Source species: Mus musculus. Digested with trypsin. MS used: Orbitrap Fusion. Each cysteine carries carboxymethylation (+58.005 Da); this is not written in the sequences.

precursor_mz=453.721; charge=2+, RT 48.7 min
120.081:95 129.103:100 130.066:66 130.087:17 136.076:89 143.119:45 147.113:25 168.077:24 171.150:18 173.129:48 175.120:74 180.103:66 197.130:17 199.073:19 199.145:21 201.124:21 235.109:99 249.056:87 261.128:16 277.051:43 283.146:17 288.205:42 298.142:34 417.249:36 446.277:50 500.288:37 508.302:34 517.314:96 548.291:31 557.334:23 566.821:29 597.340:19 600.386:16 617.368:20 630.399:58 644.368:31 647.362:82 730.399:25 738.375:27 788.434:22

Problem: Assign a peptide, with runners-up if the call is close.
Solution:
1) DCLASIAR (prob. 98%)

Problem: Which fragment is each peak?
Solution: 175.120 is y1 | 446.277 is y4 | 517.314 is y5 | 630.399 is y6 | 277.051 is b2 | 500.288 is y5-NH3 | 249.056 is a2

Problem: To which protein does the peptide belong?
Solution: Tubulin--tyrosine ligase-like protein 12 (Ttll12, Q3UDE2), residues 364 to 371.

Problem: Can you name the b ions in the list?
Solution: b2.

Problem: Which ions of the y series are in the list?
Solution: y1, y4, y5 and y6.

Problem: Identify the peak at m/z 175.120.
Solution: The peak at m/z 175.120 is the ion y1, which here means the last residue (R), charge 1+.